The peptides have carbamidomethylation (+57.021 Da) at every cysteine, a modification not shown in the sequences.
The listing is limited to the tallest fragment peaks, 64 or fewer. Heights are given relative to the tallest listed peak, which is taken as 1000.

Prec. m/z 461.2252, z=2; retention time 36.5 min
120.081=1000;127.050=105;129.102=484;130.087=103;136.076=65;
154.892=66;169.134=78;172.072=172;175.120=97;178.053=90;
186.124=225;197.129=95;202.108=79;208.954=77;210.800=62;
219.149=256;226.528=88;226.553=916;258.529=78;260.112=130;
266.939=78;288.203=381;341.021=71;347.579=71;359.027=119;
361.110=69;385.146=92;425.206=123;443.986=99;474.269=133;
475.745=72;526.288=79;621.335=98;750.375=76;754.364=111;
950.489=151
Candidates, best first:
1) GNEFADIR (very high)
Calculated monoisotopic mass: 920.4352 Da; Precursor error: +0.7 ppm; Cleavages seen: 5 of 7; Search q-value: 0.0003; From protein: Dipeptidyl aminopeptidase/acylaminoacyl peptidase (Ferpe_1527, H9UDK2); Protein positions: 482-489; Organism: Fervidobacterium pennivorans; Precursor neutral mass: 920.436 Da; Order not fixed by the main ion series: G1-N2, A5-D6
Fragment matches: 120.08 (immonium F); 172.07 (b2); 175.12 (y1); 288.20 (y2); 474.27 (y4); 621.34 (y5); 750.38 (y6)

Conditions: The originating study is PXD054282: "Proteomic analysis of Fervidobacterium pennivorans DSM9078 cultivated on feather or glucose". Organism: Fervidobacterium pennivorans DSM 9078. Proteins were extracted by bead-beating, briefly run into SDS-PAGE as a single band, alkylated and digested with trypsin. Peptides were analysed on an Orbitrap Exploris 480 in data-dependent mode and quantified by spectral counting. Sample conditions: strain: DSM 9078; genome: CP003260. Digested with trypsin. Recorded on Orbitrap Exploris 480.